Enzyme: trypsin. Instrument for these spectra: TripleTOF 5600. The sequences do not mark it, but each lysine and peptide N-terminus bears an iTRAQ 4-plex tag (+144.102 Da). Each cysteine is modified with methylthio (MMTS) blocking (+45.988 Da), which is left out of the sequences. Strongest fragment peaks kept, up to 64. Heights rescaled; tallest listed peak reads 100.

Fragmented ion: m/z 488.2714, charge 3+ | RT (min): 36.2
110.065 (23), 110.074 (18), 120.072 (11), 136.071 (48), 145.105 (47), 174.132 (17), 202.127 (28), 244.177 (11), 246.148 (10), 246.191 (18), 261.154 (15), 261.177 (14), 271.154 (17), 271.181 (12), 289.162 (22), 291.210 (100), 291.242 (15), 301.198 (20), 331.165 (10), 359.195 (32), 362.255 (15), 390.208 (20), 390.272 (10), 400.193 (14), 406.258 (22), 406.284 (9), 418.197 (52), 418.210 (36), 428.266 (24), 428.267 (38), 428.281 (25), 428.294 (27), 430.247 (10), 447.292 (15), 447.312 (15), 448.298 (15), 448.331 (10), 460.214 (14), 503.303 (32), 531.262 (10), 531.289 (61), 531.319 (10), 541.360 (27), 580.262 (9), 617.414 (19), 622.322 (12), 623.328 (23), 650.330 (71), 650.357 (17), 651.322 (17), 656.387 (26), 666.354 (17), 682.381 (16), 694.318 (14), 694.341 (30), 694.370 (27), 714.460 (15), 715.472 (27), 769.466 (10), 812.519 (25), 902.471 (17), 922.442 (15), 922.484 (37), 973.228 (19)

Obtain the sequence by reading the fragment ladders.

At charge 3+, a precursor m/z of 488.2714 gives a neutral mass of 1461.792 Da.

In the y series, reading runs from the C-terminus and begins at water plus a proton (19.018):
y1 291.210: +272.192 = K(+144.10)
y2 428.267: +137.057 = H
y3 541.360: +113.093 = L/I
y4 656.387: +115.027 = D
y5 769.466: +113.079 = L/I
From the final y ion to the whole peptide (MH+): 693.33 = residues left unassigned

Reading the b ions from the N-terminus, with a proton (1.007) as the start:
b1 202.127: +201.120 = G with the terminal +144.10
b2 289.162: +87.035 = S
b3 418.210: +129.048 = E
b4 531.289: +113.079 = L/I
b5 694.341: +163.052 = Y

Matched to GSELYIDIHK, 1461.807 Da calc. The steps do not tell L from I, so the letters chosen there are not shown by the ladders.

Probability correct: 0.99
Peak annotations:
202.127 → b(1)
271.154 → b(2)-H2O
271.181 → y(3)²⁺
289.162 → b(2)
291.210 → y(1)
390.208 → a(3)
400.193 → b(3)-H2O
418.210 → b(3)
428.267 → y(2)
531.289 → b(4)
541.360 → y(3)
656.387 → y(4)
666.354 → a(5)
694.341 → b(5)
769.466 → y(5)